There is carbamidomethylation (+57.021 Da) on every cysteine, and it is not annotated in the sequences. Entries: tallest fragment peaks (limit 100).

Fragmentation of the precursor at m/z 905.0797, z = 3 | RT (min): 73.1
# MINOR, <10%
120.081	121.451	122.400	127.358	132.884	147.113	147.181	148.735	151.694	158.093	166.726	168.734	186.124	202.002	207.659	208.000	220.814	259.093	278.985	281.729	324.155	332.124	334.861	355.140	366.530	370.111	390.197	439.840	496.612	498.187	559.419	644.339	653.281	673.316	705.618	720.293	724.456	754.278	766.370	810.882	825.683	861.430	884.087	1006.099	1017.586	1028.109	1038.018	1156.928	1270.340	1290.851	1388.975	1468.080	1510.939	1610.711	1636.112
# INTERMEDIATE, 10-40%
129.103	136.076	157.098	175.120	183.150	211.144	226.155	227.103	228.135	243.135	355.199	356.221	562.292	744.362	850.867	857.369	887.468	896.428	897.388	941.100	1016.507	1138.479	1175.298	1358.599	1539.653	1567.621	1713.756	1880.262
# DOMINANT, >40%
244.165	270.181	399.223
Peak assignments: 147.11 = y1 | 244.17 = y2 | 673.32 = y6 | 744.36 = y7 | 1358.60 = y13 | 857.37 = y16^2+ | 157.10 = b1 | 270.18 = b2 | 399.22 = b3 | 562.29 = b4 | 226.16 = y2-H2O | 355.20 = y3-H2O | 897.39 = y17-NH3^2+ | 129.10 = a1 | 324.16 = internal-PPE | 653.28 = internal-PPEEAE | 136.08 = imm. Y
Plausible peptides:
#1 [Carbamyl]-LLEYMPLPPEEAENGENAGNEEPK, probability 0.90
Mods: carbamylation on the N-terminus; Calculated monoisotopic mass: 2712.2225 Da; Precursor mass error: -1.9 ppm; Protein match: Apoptosis inhibitor 5 (API5, Q9BZZ5); Location: 314-337; Taxon: Homo sapiens; Precursor neutral mass: 2712.217 Da; Stretches of unproven order: M5-P8, P9-E11, A12-N17, G19-E22

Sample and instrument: The sample under study is from Homo sapiens. Conditions of this sample: clinical group: histologically normal; time: adult; material: monocytes; extract: basic reversed-phase peptide fractionation; method: basic reversed-phase fractionation, LTQ Orbitrap Elite; fraction: 10. Proteins were proteolysed with trypsin. Fragmentation technique: HCD.